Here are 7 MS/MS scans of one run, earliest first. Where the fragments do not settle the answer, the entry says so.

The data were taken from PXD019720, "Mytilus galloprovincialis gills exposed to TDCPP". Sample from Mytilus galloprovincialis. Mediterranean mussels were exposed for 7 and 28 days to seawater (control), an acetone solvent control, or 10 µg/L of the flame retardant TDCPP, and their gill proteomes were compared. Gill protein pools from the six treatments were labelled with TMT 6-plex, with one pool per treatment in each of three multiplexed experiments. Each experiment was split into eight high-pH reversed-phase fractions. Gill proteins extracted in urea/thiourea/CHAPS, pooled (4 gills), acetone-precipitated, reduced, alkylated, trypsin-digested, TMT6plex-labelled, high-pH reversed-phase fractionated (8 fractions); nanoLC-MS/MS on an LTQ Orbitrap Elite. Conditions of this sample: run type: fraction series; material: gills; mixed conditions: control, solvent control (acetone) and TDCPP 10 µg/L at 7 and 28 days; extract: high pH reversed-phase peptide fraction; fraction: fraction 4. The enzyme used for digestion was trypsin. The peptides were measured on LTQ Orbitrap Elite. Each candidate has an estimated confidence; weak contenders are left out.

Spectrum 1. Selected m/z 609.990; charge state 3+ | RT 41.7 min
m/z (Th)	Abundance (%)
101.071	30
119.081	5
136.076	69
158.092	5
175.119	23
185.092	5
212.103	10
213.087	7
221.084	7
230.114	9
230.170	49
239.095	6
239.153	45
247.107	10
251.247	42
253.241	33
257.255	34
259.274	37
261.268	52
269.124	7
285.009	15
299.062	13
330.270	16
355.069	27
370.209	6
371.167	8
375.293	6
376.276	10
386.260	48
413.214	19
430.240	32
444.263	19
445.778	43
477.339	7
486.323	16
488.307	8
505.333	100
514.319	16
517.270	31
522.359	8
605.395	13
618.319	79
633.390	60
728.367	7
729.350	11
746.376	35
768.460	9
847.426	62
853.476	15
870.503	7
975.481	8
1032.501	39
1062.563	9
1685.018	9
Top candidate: unknown
Precursor neutral mass: 1826.948 Da

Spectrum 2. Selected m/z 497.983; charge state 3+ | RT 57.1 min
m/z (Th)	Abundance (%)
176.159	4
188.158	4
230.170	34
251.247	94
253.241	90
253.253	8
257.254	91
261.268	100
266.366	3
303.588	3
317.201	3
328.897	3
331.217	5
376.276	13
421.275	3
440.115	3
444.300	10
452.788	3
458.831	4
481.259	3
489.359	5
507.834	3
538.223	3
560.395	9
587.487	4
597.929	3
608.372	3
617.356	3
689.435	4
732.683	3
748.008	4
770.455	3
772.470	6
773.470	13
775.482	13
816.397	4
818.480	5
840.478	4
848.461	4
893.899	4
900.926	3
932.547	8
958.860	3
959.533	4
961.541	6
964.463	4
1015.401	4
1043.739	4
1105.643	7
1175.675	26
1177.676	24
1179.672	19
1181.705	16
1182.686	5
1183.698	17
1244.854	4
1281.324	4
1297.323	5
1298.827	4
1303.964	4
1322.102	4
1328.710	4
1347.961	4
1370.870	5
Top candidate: (+229.16)-SK(+229.16)EEAIK(+229.16)
Confidence: tentative, 60%
Not ruled out: (+229.16)-SK(+229.16)EEALK(+229.16), speculative, 30%
Precursor neutral mass: 1490.927 Da
Fragment annotation, taking the likeliest candidate: 230.17 tag ion, 317.20 b1, 376.28 y1, 489.36 y2, 560.40 y3, 689.44 y4, 818.48 y5, 932.55 b4

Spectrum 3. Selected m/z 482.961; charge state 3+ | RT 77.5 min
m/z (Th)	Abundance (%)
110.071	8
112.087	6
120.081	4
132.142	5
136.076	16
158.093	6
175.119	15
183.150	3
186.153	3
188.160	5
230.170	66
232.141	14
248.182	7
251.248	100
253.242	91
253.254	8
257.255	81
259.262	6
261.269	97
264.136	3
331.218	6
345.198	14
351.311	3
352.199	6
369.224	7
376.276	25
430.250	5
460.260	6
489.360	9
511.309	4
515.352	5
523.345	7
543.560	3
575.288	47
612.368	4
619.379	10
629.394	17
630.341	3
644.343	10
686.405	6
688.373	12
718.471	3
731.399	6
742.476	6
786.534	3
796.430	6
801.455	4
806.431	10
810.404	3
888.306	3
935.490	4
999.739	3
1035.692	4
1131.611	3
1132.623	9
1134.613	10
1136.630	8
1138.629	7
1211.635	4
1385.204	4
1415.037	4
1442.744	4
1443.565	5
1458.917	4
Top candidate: (+229.16)-TEDLLNRK(+229.16)
Confidence: good, 90%
Modifications: a TMT 6/10/11-plex tag on the N-terminus and a TMT 6/10/11-plex tag on K8
Elemental formula: C57[13C]8H113N15[15N]2O19
Calculated mass: 1445.8608 Da
Precursor neutral mass: 1445.861 Da
Fragment annotation: 112.09 imm R-17, 230.17 tag ion, 331.22 b1, 376.28 y1, 460.26 b2, 515.35 y2-17, 575.29 b3, 629.39 y3-17, 688.37 b4, 742.48 y4-17, 801.46 b5

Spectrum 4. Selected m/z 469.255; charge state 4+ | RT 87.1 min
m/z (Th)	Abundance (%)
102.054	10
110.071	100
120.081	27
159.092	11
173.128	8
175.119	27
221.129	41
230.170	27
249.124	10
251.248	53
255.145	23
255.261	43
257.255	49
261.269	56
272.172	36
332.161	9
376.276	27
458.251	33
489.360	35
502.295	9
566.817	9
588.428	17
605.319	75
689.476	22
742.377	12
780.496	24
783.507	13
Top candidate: (+229.16)-K(+229.16)DATEEHFWPR
Confidence: firm, 98%
Modifications: a TMT 6/10/11-plex tag on the N-terminus and a TMT 6/10/11-plex tag on K1
Elemental formula: C80[13C]8H130N20[15N]2O23
Calculated mass: 1872.9888 Da
Precursor neutral mass: 1872.991 Da
Fragment annotation: 102.05 imm E, 110.07 imm H, 120.08 imm F, 159.09 imm W, 175.12 y1, 230.17 tag ion, 255.15 y2-17, 272.17 y2, 458.25 y3, 502.30 b5^2+, 566.82 b6^2+, 605.32 y4, 742.38 y5

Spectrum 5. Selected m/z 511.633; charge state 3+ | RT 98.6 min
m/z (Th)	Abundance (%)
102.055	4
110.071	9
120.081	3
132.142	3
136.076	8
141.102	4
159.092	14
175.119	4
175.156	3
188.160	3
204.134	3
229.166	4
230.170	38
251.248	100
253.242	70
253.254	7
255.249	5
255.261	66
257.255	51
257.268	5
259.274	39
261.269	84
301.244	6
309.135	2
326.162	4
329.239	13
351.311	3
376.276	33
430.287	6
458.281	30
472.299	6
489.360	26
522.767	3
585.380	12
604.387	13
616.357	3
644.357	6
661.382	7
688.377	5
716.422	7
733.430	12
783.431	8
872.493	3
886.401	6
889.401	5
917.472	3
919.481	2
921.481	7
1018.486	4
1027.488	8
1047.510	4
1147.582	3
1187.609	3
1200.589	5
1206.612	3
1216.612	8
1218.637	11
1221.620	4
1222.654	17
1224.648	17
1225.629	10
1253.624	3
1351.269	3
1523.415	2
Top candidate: (+229.16)-VEWREDIK(+229.16)
Confidence: firm, 98%
Modifications: a TMT 6/10/11-plex tag on the N-terminus and a TMT 6/10/11-plex tag on K8
Elemental formula: C64[13C]8H115N15[15N]2O19
Calculated mass: 1531.8764 Da
Precursor neutral mass: 1531.877 Da
Fragment annotation: 102.06 imm E, 159.09 imm W, 230.17 tag ion, 301.24 a1, 329.24 b1, 376.28 y1, 430.29 a2, 458.28 b2, 489.36 y2, 522.77 b6^2+, 604.39 y3, 644.36 b3, 733.43 y4, 783.43 b4-17

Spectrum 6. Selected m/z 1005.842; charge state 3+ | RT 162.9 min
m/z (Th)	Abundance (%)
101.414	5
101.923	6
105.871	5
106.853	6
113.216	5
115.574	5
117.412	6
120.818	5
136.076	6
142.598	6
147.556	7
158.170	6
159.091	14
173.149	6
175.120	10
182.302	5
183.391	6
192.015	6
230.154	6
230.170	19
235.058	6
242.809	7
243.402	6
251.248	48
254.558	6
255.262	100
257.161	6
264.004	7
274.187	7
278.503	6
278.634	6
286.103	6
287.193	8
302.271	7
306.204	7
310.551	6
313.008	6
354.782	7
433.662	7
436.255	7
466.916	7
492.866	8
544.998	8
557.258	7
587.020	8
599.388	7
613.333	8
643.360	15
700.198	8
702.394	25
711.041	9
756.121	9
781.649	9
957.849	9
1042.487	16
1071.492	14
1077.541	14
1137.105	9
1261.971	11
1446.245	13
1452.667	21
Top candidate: (+229.16)-GIQDYGVDK(+229.16)ESEFQSGDLWEVR
Confidence: good, 90%
Modifications: a TMT 6/10/11-plex tag on the N-terminus and a TMT 6/10/11-plex tag on K9
Elemental formula: C128[13C]8H205N31[15N]2O44
Calculated mass: 3014.5027 Da
Precursor neutral mass: 3014.504 Da
Fragment annotation: 136.08 imm Y, 159.09 imm W, 175.12 y1, 230.17 tag ion, 257.16 y2-17, 274.19 y2, 287.19 b1, 643.36 b4, 702.39 y5, 1077.54 b8, 1452.67 y12

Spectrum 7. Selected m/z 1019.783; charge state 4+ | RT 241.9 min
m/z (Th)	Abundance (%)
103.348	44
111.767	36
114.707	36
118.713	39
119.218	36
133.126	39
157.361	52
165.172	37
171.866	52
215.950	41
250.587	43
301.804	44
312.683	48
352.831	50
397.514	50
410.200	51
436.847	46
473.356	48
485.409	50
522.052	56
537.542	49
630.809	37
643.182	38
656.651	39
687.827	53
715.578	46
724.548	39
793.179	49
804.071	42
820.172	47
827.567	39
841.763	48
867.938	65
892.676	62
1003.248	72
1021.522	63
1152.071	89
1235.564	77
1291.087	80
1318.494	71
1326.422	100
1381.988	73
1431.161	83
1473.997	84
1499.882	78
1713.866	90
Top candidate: no confident match
Precursor neutral mass: 4075.103 Da